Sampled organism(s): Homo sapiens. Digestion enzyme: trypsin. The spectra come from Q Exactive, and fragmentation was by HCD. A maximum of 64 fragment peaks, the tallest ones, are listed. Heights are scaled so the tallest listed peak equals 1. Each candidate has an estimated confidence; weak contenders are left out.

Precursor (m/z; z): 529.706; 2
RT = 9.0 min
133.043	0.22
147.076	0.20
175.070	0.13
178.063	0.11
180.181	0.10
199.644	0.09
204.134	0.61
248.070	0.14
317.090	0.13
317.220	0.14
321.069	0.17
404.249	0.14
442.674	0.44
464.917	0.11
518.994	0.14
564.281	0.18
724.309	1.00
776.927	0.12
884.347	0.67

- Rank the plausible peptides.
  SSC[+57.0215]C[+57.0215]C[+57.0215]SLGK, confident, 99%

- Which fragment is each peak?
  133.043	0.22 [C(cam) immonium]
147.076	0.20 [a2]
175.070	0.13 [b2]
178.063	0.11 [n/a]
180.181	0.10 [n/a]
199.644	0.09 [n/a]
204.134	0.61 [y2]
248.070	0.14 [SC[+57.0215] internal]
317.090	0.13 [b3-H2O]
317.220	0.14 [y3]
321.069	0.17 [C[+57.0215]C[+57.0215] internal]
404.249	0.14 [y4]
442.674	0.44 [y7^2+]
464.917	0.11 [n/a]
518.994	0.14 [n/a]
564.281	0.18 [y5]
724.309	1.00 [y6]
776.927	0.12 [n/a]
884.347	0.67 [y7]

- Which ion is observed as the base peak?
  The peak at m/z 724.309 comes from y6, that is, the last 6 residues (CCSLGK), charge 1+.

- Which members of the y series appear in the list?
  y2, y3, y4, y5, y6 and y7.

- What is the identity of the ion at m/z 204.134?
  m/z: 204.134 | Ion: y2 | Description: the last 2 residues (GK), charge 1+